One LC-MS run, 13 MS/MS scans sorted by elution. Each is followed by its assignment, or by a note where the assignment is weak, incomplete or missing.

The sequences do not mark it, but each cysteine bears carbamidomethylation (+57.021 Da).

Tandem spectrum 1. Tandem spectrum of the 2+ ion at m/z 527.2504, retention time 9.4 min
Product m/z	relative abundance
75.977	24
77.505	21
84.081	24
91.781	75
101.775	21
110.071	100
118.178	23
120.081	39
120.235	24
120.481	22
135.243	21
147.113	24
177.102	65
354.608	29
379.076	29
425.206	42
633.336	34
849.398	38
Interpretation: GFSESERNK
Estimated confidence: uncertain, 55%
Assigned peaks: [(147.113, "y1"), (633.336, "y5"), (849.398, "y7"), (425.206, "y7²⁺"), (177.102, "a2"), (84.081, "imm. K-NH3"), (120.081, "imm. F")]

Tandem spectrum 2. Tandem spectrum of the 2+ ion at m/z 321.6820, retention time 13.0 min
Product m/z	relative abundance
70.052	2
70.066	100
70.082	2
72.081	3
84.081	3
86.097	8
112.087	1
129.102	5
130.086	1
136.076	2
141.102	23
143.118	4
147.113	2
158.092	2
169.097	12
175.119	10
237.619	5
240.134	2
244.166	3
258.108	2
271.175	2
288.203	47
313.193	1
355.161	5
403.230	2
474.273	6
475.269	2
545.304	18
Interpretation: no peptide assigned

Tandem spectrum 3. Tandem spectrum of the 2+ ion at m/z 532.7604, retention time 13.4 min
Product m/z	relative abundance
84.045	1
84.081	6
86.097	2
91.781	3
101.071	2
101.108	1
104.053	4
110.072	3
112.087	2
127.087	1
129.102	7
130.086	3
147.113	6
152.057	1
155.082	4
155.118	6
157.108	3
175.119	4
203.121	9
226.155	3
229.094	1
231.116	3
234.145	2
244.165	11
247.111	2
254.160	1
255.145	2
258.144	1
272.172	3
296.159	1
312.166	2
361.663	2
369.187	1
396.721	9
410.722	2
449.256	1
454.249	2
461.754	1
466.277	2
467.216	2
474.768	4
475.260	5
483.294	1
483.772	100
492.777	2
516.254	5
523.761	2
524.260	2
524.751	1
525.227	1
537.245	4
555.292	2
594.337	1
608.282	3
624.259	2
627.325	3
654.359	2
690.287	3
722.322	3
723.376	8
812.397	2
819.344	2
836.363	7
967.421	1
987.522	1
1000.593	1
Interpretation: not identified

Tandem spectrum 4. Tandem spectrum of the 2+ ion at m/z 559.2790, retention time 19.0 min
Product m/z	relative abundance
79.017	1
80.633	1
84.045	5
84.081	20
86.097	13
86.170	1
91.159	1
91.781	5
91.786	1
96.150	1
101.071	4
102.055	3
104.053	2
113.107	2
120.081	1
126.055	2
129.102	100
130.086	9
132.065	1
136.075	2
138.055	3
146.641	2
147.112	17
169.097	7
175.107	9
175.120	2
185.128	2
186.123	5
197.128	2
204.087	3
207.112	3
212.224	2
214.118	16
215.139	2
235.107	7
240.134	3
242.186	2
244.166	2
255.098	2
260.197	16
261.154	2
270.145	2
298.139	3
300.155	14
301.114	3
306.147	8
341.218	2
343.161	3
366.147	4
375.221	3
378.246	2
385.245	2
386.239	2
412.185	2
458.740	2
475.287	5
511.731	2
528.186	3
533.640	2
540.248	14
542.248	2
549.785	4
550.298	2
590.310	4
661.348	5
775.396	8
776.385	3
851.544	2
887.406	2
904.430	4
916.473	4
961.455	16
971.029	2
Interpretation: no confident match

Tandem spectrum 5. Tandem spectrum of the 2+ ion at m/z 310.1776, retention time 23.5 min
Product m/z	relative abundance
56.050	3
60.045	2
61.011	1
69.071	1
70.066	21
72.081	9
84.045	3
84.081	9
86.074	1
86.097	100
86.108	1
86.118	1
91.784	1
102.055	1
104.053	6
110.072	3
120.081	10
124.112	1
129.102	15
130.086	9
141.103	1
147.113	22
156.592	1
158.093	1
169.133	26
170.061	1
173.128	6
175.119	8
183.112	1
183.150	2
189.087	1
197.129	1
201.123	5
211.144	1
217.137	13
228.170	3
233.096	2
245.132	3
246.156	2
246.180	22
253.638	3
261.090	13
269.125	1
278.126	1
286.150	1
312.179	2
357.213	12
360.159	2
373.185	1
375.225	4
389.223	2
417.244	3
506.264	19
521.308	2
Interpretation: unassigned

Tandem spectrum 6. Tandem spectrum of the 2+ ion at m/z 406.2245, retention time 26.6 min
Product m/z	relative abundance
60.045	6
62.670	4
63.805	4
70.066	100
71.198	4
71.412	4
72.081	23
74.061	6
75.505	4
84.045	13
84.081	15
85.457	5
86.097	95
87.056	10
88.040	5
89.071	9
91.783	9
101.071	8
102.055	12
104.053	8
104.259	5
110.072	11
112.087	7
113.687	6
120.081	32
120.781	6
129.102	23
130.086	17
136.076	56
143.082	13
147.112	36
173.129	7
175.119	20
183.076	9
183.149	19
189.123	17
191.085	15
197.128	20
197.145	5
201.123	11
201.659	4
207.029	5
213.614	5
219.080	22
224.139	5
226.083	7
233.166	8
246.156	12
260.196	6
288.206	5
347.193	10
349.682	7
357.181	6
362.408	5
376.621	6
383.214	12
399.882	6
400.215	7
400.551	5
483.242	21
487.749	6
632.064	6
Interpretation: unidentified

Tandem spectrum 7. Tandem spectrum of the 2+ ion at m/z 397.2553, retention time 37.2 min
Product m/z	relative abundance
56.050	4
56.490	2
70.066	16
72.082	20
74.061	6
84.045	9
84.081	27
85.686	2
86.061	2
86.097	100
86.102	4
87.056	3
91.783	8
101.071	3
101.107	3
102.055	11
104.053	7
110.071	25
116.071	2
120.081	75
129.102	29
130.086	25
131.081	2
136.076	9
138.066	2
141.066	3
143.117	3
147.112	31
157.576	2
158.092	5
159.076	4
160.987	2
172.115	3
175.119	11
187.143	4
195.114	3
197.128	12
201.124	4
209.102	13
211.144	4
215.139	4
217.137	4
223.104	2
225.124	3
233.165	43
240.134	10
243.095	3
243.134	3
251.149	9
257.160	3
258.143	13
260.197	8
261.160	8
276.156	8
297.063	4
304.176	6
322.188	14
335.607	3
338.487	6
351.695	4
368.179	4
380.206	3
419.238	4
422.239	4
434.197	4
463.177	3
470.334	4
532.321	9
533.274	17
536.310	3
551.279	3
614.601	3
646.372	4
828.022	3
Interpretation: unidentified

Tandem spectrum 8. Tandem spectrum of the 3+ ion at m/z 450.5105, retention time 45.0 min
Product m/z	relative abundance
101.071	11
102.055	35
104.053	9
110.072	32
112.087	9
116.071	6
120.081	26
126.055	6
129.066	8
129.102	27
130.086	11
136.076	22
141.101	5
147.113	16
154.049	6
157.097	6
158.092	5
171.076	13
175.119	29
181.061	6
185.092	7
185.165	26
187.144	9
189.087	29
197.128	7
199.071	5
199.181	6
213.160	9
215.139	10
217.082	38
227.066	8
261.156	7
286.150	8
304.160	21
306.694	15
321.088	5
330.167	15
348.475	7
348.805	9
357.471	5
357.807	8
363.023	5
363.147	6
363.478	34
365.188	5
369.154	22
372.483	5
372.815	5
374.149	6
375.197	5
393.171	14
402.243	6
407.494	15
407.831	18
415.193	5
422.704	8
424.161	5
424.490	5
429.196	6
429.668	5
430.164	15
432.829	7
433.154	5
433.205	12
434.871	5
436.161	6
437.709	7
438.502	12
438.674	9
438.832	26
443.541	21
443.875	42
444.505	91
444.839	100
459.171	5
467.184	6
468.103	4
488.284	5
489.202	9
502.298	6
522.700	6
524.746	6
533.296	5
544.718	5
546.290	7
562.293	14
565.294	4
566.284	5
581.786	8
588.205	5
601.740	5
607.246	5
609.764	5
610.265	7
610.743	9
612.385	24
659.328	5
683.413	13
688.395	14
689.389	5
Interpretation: unidentified

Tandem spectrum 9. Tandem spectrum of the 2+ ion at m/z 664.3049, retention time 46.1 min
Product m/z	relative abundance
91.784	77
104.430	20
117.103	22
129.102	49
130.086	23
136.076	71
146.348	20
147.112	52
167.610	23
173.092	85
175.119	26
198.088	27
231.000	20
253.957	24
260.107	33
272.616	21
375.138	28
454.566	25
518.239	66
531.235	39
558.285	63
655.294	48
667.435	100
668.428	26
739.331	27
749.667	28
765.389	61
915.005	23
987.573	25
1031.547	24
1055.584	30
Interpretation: not identified

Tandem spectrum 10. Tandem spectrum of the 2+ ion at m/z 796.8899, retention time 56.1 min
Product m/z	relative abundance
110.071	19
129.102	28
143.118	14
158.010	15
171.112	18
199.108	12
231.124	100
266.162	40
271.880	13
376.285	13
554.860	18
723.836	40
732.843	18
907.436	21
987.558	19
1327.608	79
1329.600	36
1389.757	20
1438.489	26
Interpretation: no reliable match

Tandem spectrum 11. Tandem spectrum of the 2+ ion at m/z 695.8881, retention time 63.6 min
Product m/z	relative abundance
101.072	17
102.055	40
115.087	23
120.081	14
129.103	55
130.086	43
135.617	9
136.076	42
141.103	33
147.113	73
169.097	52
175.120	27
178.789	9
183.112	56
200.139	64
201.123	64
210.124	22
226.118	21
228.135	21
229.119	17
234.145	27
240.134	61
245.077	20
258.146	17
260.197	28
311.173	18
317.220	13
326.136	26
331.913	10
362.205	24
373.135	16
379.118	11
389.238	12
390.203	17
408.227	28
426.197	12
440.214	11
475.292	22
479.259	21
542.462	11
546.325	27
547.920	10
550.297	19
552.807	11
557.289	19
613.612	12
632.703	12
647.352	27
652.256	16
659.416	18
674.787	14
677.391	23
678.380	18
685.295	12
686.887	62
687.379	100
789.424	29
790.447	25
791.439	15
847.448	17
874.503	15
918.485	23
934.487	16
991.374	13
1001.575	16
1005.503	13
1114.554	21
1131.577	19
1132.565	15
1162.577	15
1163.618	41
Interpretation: no peptide assigned

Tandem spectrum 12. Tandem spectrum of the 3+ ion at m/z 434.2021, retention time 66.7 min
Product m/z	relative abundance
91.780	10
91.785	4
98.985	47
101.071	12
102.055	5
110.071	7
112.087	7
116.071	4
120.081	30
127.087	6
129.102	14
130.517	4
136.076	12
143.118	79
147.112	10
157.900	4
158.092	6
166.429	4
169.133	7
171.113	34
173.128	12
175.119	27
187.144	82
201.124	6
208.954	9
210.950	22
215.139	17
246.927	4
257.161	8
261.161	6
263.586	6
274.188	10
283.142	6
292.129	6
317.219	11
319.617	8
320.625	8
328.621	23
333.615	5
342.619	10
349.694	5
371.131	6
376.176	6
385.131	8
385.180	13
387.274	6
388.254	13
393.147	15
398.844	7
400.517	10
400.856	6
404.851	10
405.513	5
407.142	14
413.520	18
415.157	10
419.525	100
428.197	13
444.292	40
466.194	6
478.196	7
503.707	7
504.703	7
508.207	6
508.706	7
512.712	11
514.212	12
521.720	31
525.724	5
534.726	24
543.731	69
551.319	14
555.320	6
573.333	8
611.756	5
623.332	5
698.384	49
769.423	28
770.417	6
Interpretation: unassigned

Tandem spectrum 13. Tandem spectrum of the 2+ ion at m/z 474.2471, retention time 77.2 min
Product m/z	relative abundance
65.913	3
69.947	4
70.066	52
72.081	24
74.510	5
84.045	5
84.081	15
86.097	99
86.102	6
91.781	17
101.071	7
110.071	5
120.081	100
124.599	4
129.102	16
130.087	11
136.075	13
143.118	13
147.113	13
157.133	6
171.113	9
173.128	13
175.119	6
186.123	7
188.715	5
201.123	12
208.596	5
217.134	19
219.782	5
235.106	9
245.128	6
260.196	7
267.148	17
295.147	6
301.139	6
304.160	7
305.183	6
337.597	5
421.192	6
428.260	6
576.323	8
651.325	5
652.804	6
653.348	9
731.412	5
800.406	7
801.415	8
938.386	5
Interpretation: FFEYTLK
Estimated confidence: uncertain, 55%
Assigned peaks: [(147.113, "y1"), (260.196, "y2"), (653.348, "y5"), (295.147, "b2"), (129.102, "y1-H2O"), (130.087, "y1-NH3"), (267.148, "a2"), (84.045, "imm. E-H2O"), (84.081, "imm. K-NH3"), (86.097, "imm. L/I"), (120.081, "imm. F"), (136.075, "imm. Y")]

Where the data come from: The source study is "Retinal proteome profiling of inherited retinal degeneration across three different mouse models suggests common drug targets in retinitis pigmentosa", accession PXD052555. Taxonomy: Mus musculus. Retinal proteomes of inherited retinal degeneration mouse models were compared with age- and sex-matched wild-type mice to find shared disease pathways and possible drug targets in retinitis pigmentosa. This set holds the rd10 cohort reared in darkness to postnatal day 28, then moved to cyclic light and sampled at postnatal day 38, with 6 rd10 and 6 wild-type retinas analysed by data-dependent acquisition. Sample conditions: material: retina; genotype: wild type; health: healthy; time: postnatal day 38; setting: dark rearing to postnatal day 28, then cyclic light rearing for 9 days; sex: male. The digest was prepared with trypsin. Instrument used: Q Exactive. Fragmentation used: HCD.